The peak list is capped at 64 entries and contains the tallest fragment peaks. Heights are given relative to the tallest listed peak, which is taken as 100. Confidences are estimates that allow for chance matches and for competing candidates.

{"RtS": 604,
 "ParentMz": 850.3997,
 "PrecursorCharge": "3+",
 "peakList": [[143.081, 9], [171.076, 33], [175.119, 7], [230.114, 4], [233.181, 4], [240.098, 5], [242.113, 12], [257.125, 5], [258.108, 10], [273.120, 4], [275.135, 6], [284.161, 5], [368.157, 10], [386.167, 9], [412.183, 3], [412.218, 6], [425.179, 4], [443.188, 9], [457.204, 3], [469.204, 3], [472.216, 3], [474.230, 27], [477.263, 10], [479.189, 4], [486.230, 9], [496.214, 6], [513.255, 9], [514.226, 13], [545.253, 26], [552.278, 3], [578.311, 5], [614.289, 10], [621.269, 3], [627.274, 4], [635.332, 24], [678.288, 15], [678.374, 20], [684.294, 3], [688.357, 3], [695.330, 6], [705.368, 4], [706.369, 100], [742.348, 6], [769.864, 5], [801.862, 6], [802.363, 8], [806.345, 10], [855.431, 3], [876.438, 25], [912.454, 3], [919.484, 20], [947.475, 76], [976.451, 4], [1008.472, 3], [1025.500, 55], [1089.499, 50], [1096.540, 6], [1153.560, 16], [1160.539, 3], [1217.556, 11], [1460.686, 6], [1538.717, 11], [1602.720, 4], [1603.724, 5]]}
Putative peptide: (+304.21)-GDTGAP(+15.99)GAP(+15.99)GSQGAP(+15.99)GLQGM(+15.99)P(+15.99)GER (75%)
Matched peaks:
- y1, 175.119
- y4, 474.230
- y5, 621.269
- y6, 678.288
- y7, 806.345
- y9, 976.451
- y10, 1089.499
- y10^2, 545.253
- y11, 1160.539
- y12, 1217.556
- y16, 1602.720
- y16^2, 801.862
- b2, 477.263
- b3, 578.311
- b4, 635.332
- b5, 706.369
- b7, 876.438
- b8, 947.475
- b14, 1460.686
- y4-NH3, 457.204
- y6-CH4SO, 614.289
- y7-CH4SO, 742.348
- y8-CH4SO, 855.431
- y9-CH4SO, 912.454
- y10-CH4SO, 1025.500
- y10-CH4SO^2, 513.255
- y11-CH4SO, 1096.540
- y12-CH4SO, 1153.560
- y16-CH4SO, 1538.717
- y16-CH4SO^2, 769.864
- b5-H2O, 688.357
- a5, 678.374
- a8, 919.484
- int P(+15.99)G-CO, 143.081
- int P(+15.99)G, 171.076
- int TGA, 230.114
- int P(+15.99)GS-H2O, 240.098
- int GAP(+15.99), 242.113
- int QGA, 257.125
- int P(+15.99)GS, 258.108
- int GSQ, 273.120
- int P(+15.99)GL, 284.161
- int P(+15.99)GSQ, 386.167
- int P(+15.99)GAP(+15.99)G, 412.183
- int P(+15.99)GLQ, 412.218
- int P(+15.99)GSQG, 443.188
- int P(+15.99)GSQGA, 514.226
- y16^2 iso1, 802.363
- y16 iso1, 1603.724

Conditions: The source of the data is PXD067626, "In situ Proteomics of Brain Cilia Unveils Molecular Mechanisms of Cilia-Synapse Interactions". Sample origin: Mus musculus. Experimental condition: extract: streptavidin-enriched biotinylated proteins; fraction: fraction 4. Digestion: trypsin. The spectra were recorded with HCD fragmentation.